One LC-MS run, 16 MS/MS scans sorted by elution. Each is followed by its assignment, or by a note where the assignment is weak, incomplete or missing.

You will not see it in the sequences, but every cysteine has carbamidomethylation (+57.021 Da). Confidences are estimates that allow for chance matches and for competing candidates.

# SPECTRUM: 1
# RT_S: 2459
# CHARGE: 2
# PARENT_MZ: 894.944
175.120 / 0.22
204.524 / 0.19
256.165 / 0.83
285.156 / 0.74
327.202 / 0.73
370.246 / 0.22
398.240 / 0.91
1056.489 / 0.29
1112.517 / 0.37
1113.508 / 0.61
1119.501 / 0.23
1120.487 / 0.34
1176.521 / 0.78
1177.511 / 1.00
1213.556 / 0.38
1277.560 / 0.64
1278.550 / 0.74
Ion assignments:
175.120	y1 +R
1120.487	y9
1177.511	y10 +G
1278.550	y11 +T
256.165	b3 +AAI
327.202	b4 +A
398.240	b5 +A
1056.489	y9-CH4SO
1113.508	y10-CH4SO
370.246	a5
Interpretation: AAIAALTGPQ(+0.98)DEAEKM(+15.99)R
Estimated confidence: more likely than not, 75%

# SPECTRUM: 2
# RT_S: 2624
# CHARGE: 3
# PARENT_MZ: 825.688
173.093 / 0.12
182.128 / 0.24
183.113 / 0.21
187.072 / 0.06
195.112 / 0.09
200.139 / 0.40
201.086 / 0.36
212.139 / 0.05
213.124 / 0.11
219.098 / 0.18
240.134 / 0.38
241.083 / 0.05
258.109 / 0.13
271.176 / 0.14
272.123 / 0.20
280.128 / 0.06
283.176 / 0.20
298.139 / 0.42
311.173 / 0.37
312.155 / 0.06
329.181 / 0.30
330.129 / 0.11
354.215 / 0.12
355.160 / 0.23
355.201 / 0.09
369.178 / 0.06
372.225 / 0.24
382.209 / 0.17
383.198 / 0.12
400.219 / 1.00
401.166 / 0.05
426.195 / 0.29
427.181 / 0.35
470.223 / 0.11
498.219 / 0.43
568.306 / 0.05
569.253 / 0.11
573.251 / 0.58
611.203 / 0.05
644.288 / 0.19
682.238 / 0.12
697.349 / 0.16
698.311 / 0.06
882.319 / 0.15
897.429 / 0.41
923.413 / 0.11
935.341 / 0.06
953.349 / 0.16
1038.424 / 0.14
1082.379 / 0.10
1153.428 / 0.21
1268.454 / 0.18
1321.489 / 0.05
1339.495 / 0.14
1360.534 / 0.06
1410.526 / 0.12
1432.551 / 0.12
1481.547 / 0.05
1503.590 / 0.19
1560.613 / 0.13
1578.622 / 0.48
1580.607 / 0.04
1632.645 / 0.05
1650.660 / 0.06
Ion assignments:
219.098	y2 +AE
611.203	y6
682.238	y7 +A
882.319	y9 +AE
953.349	y10 +A
1153.428	y12 +AE
1268.454	y13 +D
1339.495	y14 +A
1410.526	y15 +A
1578.622	y17 +PA
200.139	b2 +KA
329.181	b3 +E
400.219	b4 +A
568.306	b6 +PA
697.349	b7 +E
897.429	b9 +EA
201.086	y2-H2O
935.341	y10-H2O
1321.489	y14-H2O
1560.613	y17-H2O
182.128	b2-H2O
183.113	b2-NH3
311.173	b3-H2O
312.155	b3-NH3
382.209	b4-H2O
240.134	b5-H2O++
372.225	a4
187.072	AD internal
258.109	AAD internal
272.123	AEA internal
280.128	EAP-H2O internal
298.139	EAP internal
330.129	AEE internal
369.178	AEAP internal
401.166	AEEA internal
426.195	PAAAD internal
427.181	PAEE internal
498.219	PAEEA internal
Interpretation: KAEAPAEEAPAAADAEAAEAPAADAE + a calcium ion in place of two protons (+37.947 Da) (site open)
Estimated confidence: highly likely, 90%

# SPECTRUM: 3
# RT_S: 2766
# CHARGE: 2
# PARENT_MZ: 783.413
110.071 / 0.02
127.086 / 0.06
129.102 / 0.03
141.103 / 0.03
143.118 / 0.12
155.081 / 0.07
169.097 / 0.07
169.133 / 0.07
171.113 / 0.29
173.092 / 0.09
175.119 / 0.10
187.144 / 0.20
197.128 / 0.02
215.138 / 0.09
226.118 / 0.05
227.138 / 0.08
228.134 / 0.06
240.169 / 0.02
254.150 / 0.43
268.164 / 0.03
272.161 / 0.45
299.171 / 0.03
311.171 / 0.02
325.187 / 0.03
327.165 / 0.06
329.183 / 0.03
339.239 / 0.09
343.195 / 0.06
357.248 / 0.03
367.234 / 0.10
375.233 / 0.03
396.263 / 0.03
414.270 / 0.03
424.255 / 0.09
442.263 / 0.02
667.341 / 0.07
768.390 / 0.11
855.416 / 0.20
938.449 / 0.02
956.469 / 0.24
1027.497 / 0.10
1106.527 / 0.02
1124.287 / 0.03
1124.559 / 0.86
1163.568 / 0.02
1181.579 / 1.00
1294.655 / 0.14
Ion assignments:
175.119	y1 +R
375.233	y3 +TV
667.341	y5 +YE
768.390	y6 +T
855.416	y7 +S
956.469	y8 +T
1027.497	y9 +A
1124.559	y10 +P
1181.579	y11 +G
1294.655	y12 +L
171.113	b2 +VA
272.161	b3 +T
442.263	b5 +LG
938.449	y8-H2O
1163.568	y11-H2O
254.150	b3-H2O
367.234	b4-H2O
424.255	b5-H2O
143.118	a2
414.270	a5
127.086	GP-CO internal
141.103	PA-CO internal
155.081	GP internal
169.097	PA internal
173.092	AT internal
187.144	TL-CO internal
197.128	TL-H2O internal
215.138	TL internal
226.118	GPA internal
268.164	LGP internal
327.165	GPAT internal
343.195	ATLG internal
Interpretation: VATLGPATSTYETVR
Estimated confidence: almost certain, 99%
Mods: none | Chemical formula: C68H112N18O24 | Calculated mass: 1564.8097 Da | Bonds covered: 11 of 14

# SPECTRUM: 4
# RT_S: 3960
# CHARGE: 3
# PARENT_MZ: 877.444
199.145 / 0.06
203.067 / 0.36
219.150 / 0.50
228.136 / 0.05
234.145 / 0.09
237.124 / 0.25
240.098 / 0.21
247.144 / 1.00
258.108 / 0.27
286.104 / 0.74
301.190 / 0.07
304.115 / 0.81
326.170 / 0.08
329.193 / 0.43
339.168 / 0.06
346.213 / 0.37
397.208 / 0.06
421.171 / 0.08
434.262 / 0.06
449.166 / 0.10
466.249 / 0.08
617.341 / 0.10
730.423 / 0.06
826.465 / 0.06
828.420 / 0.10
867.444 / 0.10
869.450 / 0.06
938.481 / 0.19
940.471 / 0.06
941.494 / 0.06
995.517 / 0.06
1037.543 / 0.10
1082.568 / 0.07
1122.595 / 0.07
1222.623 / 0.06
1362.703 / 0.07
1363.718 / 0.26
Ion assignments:
234.145	y2 +SK
434.262	y4 +TV
828.420	y8
941.494	y9 +L
203.067	b2 +SD
304.115	b3 +T
286.104	b3-H2O
449.166	b4-H2O
397.208	PAID internal
Interpretation: SDTYPAIDIRVDDVQLGHEATVSK as its M+1 isotope
Estimated confidence: highly likely, 85%
Competing matches: SDTYPAIDIRVDDVQ(+0.98)LGHEATVSK, less likely, 5%
Deamidation and a 13C precursor both add about 1 Da.
Mods: none | Chemical formula: C113H181N31O41 | Calculated mass: 2628.3031 Da | Bonds covered: 6 of 23

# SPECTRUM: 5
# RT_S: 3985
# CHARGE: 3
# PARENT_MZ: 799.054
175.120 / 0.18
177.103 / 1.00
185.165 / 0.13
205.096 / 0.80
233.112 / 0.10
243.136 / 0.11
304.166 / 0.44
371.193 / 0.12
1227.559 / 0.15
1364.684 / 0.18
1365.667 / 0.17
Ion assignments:
233.112	y2 +DV
1364.684	y12
205.096	b2 +GF
304.166	b3 +V
177.103	a2
Interpretation: GFVLTCQSHPTSDRVVVDYDV as its M+1 isotope
Estimated confidence: about even, 60%

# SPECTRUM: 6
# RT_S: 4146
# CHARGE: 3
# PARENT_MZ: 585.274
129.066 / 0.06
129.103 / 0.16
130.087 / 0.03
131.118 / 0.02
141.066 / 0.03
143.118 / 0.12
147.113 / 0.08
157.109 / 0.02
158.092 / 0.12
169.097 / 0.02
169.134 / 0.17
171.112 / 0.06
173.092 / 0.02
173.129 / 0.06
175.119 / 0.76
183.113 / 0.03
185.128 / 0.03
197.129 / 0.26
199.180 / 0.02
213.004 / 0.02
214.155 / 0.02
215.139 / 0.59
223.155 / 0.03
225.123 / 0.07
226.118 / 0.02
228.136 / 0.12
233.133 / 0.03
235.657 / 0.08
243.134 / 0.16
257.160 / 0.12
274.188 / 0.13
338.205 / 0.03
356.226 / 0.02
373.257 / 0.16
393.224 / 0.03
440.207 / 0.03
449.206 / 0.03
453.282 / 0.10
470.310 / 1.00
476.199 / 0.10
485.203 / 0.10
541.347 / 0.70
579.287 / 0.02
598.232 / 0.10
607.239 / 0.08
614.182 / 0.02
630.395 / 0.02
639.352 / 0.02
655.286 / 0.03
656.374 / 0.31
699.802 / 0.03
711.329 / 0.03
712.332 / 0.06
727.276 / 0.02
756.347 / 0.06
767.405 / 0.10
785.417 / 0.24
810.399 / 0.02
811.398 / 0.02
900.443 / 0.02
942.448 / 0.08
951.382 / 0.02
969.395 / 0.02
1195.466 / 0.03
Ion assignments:
175.119	y1 +R
274.188	y2 +V
373.257	y3 +V
470.310	y4 +P
235.657	y4++
541.347	y5 +A
656.374	y6 +D
785.417	y7 +E
699.802	y13++
756.347	y14++ +L
243.134	b2 +EL
969.395	b9
157.109	y1-H2O
158.092	y1-NH3
257.160	y2-NH3
356.226	y3-NH3
453.282	y4-NH3
639.352	y6-NH3
767.405	y7-H2O
225.123	b2-H2O
338.205	b3-H2O
951.382	b9-H2O
1195.466	b11-H2O
215.139	a2
129.066	AG internal
169.097	AP internal
169.134	PV-CO internal
185.128	LA internal
197.129	PV internal
Interpretation: ELLAGQGFDEDAPVVR and a calcium ion in place of two protons (+37.947 Da), position not fixed by the fragments
Estimated confidence: highly likely, 90%

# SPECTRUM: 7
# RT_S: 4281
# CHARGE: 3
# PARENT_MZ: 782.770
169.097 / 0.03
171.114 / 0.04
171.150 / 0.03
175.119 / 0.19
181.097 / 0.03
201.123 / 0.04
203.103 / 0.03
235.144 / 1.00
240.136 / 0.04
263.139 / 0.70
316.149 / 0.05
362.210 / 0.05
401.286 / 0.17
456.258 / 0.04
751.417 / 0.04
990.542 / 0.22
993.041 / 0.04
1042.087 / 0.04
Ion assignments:
175.119	y1 +R
401.286	y3 +LL
1042.087	y19++
263.139	b2 +YV
362.210	b3 +V
235.144	a2
201.123	VT internal
316.149	VTD internal
Interpretation: YVVTDVTKDGTLRGPNLDLLR as its M+1 isotope
Estimated confidence: about even, 60%

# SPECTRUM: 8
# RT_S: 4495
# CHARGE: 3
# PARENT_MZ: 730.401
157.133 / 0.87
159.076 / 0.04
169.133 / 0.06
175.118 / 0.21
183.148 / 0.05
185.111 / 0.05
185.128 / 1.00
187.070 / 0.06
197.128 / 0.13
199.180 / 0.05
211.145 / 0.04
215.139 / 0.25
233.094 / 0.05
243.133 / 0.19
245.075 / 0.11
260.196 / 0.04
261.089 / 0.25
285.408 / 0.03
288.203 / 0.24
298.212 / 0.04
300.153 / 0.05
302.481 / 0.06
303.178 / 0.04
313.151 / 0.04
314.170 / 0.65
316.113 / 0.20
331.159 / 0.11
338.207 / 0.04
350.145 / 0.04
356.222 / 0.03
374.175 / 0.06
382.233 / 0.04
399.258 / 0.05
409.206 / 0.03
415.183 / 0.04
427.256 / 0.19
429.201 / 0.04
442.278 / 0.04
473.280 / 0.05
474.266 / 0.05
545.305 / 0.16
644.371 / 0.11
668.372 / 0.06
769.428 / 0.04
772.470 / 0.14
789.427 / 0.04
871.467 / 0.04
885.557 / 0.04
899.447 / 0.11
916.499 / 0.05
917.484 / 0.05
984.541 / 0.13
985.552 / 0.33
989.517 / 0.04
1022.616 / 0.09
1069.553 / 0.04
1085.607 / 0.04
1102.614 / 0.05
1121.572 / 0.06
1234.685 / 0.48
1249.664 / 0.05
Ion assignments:
175.118	y1 +R
288.203	y2 +L
474.266	y4 +GE
545.305	y5 +A
644.371	y6 +V
772.470	y7 +K
885.557	y8 +L
1022.616	y9 +H
1234.685	y11 +PD
789.427	y14++ +DEV
185.128	b2 +AL
314.170	b3 +E
427.256	b4 +I
157.133	a2
399.258	a4
159.076	AD-CO internal
169.133	VP-CO internal
187.070	AD internal
197.128	VP internal
215.139	LE-CO internal
243.133	LE internal
245.075	DE internal
298.212	ILA internal
300.153	LAD internal
316.113	ADE internal
350.145	PDH internal
415.183	ADEV internal
Interpretation: ALEILADEVPDHLKVAGELR as its M+1 isotope
Estimated confidence: almost certain, 99%
Mods: none | Chemical formula: C97H162N26O31 | Calculated mass: 2187.1899 Da | Bonds covered: 13 of 19

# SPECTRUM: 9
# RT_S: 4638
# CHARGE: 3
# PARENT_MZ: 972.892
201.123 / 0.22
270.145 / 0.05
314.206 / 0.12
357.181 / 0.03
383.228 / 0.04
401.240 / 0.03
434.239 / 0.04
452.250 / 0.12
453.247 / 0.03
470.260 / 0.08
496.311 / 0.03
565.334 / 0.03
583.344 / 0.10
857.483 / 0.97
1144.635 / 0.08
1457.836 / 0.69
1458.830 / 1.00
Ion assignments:
565.334	y10++
314.206	b3 +TLV
401.240	b4 +S
383.228	b4-H2O
470.260	b5-H2O
Interpretation: TLVSSM(+15.99)IIDRVAASLGRQLLEVPVGFK as its M+1 isotope
Estimated confidence: less likely, 35%

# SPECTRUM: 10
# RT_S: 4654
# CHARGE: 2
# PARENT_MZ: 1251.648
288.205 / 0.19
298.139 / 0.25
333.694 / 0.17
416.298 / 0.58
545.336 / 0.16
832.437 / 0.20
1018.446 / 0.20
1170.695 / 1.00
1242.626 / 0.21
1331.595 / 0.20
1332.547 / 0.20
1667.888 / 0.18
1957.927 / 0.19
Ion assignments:
416.298	y3 +LRK
545.336	y4 +E
1170.695	y9
1331.595	b12
1242.626	p-NH3++
298.139	PAE internal
Interpretation: ELAPAELDTFEDQRLVEELRK as its M+1 isotope
Estimated confidence: about even, 55%

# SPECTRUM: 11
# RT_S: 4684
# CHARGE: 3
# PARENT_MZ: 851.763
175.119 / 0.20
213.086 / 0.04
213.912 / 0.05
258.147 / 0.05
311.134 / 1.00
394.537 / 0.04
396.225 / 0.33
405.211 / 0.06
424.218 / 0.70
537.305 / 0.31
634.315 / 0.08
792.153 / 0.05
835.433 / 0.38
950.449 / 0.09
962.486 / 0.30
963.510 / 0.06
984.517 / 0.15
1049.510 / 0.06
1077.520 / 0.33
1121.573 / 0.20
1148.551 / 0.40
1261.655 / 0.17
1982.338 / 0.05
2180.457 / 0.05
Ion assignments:
175.119	y1 +R
835.433	y7
950.449	y8 +D
1049.510	y9 +V
258.147	b3 +SGL
984.517	b10
1121.573	b11 +H
Interpretation: SGLADGLRVDHPDGLVDPTGYLER as its M+1 isotope
Estimated confidence: highly likely, 90%
Mods: none | Chemical formula: C110H174N32O38 | Calculated mass: 2551.2667 Da | Bonds covered: 7 of 23

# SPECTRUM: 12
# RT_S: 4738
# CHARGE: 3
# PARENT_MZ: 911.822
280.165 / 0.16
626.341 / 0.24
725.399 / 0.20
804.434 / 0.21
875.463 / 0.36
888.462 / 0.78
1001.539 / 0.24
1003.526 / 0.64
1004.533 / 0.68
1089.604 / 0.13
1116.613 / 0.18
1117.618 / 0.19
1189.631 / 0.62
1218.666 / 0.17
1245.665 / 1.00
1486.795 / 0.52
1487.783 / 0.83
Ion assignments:
626.341	y5
725.399	y6 +V
888.462	y7 +Y
1001.539	y8 +L
1189.631	y10 +ST
1486.795	y13 +PSL
804.434	b7
875.463	b8 +A
1003.526	b10 +AG
1116.613	b11 +I
1245.665	b12 +E
1004.533	b10 13C
1117.618	b11 13C
Interpretation: RTAAQYIAAGIEPSLSTLYVQSHVR as its M+2 isotope
Estimated confidence: highly likely, 90%
Mods: none | Chemical formula: C121H195N35O37 | Calculated mass: 2730.4453 Da | Bonds covered: 10 of 24

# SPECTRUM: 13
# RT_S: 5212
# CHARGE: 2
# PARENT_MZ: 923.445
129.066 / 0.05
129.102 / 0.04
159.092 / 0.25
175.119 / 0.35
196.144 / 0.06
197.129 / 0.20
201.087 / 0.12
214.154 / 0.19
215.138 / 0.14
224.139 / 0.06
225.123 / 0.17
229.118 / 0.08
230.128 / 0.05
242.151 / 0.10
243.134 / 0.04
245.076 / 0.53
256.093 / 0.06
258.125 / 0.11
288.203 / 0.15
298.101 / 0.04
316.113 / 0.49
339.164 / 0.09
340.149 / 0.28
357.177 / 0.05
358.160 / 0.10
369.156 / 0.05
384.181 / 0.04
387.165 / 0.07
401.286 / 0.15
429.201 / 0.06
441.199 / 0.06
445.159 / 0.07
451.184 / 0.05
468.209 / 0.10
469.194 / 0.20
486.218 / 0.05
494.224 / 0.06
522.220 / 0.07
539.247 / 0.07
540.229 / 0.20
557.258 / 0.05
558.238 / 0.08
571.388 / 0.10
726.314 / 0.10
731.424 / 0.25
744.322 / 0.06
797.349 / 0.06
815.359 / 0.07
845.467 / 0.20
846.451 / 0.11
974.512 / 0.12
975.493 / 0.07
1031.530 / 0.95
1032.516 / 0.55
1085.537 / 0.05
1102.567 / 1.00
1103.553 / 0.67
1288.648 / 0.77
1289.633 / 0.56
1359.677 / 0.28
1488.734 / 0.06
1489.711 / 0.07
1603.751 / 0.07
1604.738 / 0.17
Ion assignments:
175.119	y1 +R
288.203	y2 +L
401.286	y3 +L
571.388	y5 +GL
731.424	y6 +C
845.467	y7 +N
974.512	y8 +E
1031.530	y9 +G
1102.567	y10 +A
1288.648	y11 +W
1359.677	y12 +A
1488.734	y13 +E
1603.751	y14 +D
242.151	b2 +QL
357.177	b3 +D
486.218	b4 +E
557.258	b5 +A
1085.537	y10-NH3
224.139	b2-H2O
225.123	b2-NH3
339.164	b3-H2O
340.149	b3-NH3
468.209	b4-H2O
469.194	b4-NH3
539.247	b5-H2O
540.229	b5-NH3
726.314	b6-NH3
797.349	b7-NH3
214.154	a2
129.066	AG internal
201.087	EA internal
229.118	LD internal
230.128	AW-CO internal
245.076	DE internal
258.125	AW internal
298.101	DEA-H2O internal
316.113	DEA internal
358.160	LDE internal
369.156	EAW-H2O internal
387.165	EAW internal
429.201	LDEA internal
159.092	immonium W
Interpretation: QLDEAWAGENCGLLLR as its M+1 isotope
Estimated confidence: about even, 50%

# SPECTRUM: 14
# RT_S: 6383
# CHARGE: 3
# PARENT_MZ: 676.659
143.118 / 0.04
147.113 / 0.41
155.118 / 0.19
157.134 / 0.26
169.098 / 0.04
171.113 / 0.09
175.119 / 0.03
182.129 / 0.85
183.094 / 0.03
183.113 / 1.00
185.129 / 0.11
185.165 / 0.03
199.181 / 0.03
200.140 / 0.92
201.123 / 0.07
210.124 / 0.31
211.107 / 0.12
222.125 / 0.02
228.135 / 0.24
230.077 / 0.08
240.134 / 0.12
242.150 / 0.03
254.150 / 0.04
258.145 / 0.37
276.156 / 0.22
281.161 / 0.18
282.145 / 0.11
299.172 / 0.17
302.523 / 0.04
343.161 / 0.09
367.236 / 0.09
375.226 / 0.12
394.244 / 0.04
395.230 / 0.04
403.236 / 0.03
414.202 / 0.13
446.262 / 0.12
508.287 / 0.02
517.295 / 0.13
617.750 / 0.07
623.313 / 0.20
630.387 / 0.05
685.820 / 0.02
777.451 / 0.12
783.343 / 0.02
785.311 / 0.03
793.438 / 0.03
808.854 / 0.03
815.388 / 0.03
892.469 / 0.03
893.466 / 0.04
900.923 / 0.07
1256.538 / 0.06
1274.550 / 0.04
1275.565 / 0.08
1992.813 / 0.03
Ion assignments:
147.113	y1 +K
276.156	y2 +E
375.226	y3 +V
446.262	y4 +A
517.295	y5 +A
630.387	y6 +L
777.451	y7 +F
892.469	y8 +D
1274.550	y12
808.854	y15++ +NDI
900.923	y17++ +AI
228.135	b2 +QV
299.172	b3 +A
258.145	y2-H2O
1256.538	y12-H2O
685.820	y13-NH3++
210.124	b2-H2O
211.107	b2-NH3
281.161	b3-H2O
282.145	b3-NH3
394.244	b4-H2O
395.230	b4-NH3
508.287	b5-H2O
623.313	b6-H2O
200.140	a2
143.118	VA-CO internal
157.134	AI-CO internal
171.113	VA internal
185.129	AI internal
230.077	ND internal
242.150	AAV internal
343.161	IND internal
403.236	FLAA internal
893.466	y8 13C
Interpretation: QVAINDIGSAEDFLAAVEK plus a calcium ion in place of two protons (+37.947 Da), site not determined
Estimated confidence: highly likely, 90%

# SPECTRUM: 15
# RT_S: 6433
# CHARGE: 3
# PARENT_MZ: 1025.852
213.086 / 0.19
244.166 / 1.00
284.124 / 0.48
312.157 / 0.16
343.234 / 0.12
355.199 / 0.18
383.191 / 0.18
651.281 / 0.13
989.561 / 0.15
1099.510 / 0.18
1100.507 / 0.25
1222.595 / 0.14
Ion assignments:
244.166	y2 +PK
343.234	y3 +V
284.124	b3 +APD
383.191	b4 +V
355.199	a4
213.086	PD internal
312.157	PDV internal
Interpretation: APDVYTSSANLYDLVNAGSVHELDSIVPK as its M+1 isotope
Estimated confidence: about even, 55%

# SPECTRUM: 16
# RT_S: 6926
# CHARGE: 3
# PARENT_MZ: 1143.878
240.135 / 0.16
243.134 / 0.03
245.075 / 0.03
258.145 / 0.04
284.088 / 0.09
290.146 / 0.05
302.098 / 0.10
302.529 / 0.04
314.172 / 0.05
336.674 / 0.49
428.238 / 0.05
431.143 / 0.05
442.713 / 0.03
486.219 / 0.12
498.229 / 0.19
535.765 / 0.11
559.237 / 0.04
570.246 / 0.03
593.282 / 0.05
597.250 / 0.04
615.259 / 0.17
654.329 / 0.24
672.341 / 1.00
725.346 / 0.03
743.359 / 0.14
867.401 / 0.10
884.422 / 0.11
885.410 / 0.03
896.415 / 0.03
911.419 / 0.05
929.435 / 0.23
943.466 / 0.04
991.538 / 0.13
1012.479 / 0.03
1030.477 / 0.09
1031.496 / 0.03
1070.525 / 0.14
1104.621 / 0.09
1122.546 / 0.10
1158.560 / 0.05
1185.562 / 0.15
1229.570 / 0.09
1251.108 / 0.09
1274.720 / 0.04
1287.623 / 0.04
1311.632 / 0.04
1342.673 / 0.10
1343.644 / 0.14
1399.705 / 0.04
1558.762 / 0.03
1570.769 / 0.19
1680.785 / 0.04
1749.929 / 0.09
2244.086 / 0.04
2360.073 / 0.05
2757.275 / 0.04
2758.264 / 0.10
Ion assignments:
290.146	y2 +DR
672.341	y5 +PER
336.674	y5++
884.422	y7 +PD
442.713	y7++
1070.525	y9 +SV
535.765	y9++
1185.562	y10 +D
593.282	y10++
1343.644	y23++
314.172	b3 +ALE
486.219	b5 +GD
615.259	b6 +E
743.359	b7 +K
929.435	b8 +W
1030.477	b9 +T
1158.560	b10 +Q
1229.570	b11 +A
1342.673	b12 +I
1570.769	b14 +LD
2244.086	b20
1122.546	b20++
2757.275	b25
428.238	y3-H2O
654.329	y5-H2O
867.401	y7-NH3
597.250	b6-H2O
725.346	b7-H2O
911.419	b8-H2O
1012.479	b9-H2O
240.135	EK-H2O internal
243.134	LE internal
245.075	DE internal
258.145	EK internal
284.088	EGD-H2O internal
302.098	EGD internal
431.143	EGDE internal
498.229	DPER internal
2758.264	b25 13C
Interpretation: ALEGDEKWTQAILDLM(+15.99)QAVDDSVPDPERDR as its M+1 isotope
Estimated confidence: highly likely, 90%
Mods: oxidation on M16 | Chemical formula: C145H230N40O54S | Calculated mass: 3427.6202 Da | Bonds covered: 15 of 29

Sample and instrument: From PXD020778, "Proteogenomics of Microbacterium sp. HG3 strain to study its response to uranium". The sample was obtained from Microbacterium sp. Sample details: strain: HG3. For digestion, trypsin was used. The experiment used Q Exactive HF as its mass spectrometer.